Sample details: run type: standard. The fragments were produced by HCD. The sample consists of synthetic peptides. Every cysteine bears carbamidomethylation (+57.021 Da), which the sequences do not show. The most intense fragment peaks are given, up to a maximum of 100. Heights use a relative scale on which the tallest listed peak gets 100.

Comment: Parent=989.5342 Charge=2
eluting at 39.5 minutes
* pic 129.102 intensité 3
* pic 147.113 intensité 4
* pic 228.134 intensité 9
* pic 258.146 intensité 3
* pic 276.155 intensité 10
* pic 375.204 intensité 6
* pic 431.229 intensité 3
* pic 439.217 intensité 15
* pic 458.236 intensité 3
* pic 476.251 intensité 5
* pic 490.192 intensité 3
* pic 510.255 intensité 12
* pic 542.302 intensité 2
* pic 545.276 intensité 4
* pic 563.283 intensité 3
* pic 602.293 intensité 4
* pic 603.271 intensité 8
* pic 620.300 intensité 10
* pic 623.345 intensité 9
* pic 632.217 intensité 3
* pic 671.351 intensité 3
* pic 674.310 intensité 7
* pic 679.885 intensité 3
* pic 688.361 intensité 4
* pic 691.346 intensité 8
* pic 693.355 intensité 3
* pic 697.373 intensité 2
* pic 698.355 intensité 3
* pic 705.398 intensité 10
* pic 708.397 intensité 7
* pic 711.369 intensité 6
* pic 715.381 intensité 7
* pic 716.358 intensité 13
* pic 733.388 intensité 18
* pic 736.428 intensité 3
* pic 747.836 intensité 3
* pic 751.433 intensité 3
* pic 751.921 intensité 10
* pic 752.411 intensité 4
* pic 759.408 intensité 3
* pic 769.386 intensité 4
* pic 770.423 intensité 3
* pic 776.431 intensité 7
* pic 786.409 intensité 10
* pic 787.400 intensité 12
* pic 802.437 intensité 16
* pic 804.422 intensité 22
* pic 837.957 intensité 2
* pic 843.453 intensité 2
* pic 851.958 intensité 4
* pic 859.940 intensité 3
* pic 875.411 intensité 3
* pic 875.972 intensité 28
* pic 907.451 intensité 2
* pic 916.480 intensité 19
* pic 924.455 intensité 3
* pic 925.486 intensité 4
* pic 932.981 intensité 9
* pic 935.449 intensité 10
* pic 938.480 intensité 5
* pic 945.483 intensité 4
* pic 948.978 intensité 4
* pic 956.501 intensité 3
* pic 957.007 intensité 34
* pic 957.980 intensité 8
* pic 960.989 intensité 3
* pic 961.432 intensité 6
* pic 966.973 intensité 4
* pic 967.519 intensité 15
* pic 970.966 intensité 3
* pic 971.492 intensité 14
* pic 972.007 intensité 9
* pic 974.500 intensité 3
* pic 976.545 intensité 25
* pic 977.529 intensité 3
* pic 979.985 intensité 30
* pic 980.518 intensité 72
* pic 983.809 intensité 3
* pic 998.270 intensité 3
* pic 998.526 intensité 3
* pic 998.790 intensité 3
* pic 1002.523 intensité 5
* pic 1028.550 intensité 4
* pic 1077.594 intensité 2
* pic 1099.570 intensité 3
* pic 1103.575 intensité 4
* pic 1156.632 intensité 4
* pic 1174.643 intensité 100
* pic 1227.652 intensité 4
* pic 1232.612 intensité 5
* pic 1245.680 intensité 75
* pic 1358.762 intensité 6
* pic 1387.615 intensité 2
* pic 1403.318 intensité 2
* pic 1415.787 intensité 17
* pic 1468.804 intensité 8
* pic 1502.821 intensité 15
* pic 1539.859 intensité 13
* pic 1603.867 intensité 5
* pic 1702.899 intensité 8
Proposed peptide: LNFTSGIAPTPQKLAYEK
Posterior probability: 0.99
Modifications: none
Formula: C91H144N22O27
Error: -1.7 ppm
Neutral mass: 1977.054 Da
Peak labels:
y(1) 147.113
y(2) 276.155
y(3) 439.217
y(4) 510.255
y(5) 623.345
y(6) 751.433
y(8) 976.545
y(9) 1077.594
y(10) 1174.643
y(11) 1245.680
y(12) 1358.762
y(12)²⁺ 679.885
y(13) 1415.787
y(13)²⁺ 708.397
y(14) 1502.821
y(14)²⁺ 751.921
y(15) 1603.867
y(15)²⁺ 802.437
y(16)²⁺ 875.972
y(17)²⁺ 932.981
b(2) 228.134
b(3) 375.204
b(4) 476.251
b(5) 563.283
b(6) 620.300
b(7) 733.388
b(8) 804.422
b(10) 1002.523
b(11) 1099.570
b(14) 1468.804
b(15) 1539.859
b(15)²⁺ 770.423
b(16) 1702.899
b(16)²⁺ 851.958
b(17)²⁺ 916.480
y(1)-H2O 129.102
y(2)-H2O 258.146
y(10)-H2O 1156.632
b(4)-H2O 458.236
b(5)-H2O 545.276
b(6)-H2O 602.293
b(6)-NH3 603.271
b(7)-H2O 715.381
b(7)-NH3 716.358
b(8)-H2O 786.409
b(8)-NH3 787.400
b(16)-NH3²⁺ 843.453
a(8) 776.431
p-H2O²⁺ 980.518